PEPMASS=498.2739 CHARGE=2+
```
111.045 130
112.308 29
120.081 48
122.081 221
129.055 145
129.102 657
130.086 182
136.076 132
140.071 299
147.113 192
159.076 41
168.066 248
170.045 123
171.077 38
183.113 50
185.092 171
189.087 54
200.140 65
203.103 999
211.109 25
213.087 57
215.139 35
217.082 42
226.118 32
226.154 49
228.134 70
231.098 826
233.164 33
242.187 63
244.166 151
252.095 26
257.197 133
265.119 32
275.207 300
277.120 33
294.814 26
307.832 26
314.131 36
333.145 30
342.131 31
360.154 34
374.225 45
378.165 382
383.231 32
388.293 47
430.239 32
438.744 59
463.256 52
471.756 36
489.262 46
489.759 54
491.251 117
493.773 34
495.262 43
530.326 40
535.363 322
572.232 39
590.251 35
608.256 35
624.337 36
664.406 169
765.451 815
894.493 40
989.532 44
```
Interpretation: TETEFIKK, probability 0.99
Elemental formula: C45H74N10O15
Explained intensity: 67%
Protein's organism: Homo sapiens
Stretches of unproven order: none
Labelled peaks: 147.113 (y1) | 275.207 (y2) | 388.293 (y3) | 535.363 (y4) | 664.406 (y5) | 765.451 (y6) | 383.231 (y6²⁺) | 894.493 (y7) | 231.098 (b2) | 608.256 (b5) | 129.102 (y1-H2O) | 130.086 (y1-NH3) | 257.197 (y2-H2O) | 374.225 (y6-H2O²⁺) | 438.744 (y7-H2O²⁺) | 213.087 (b2-H2O) | 314.131 (b3-H2O) | 590.251 (b5-H2O) | 203.103 (a2) | 489.759 (precursor-NH3²⁺) | 242.187 (internal-IK) | 277.120 (internal-EF) | 360.154 (internal-TEF-H2O) | 378.165 (internal-TEF) | 491.251 (internal-TEFI) | 120.081 (imm F)

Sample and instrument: Species: Homo sapiens. The peptide ions were fragmented by HCD.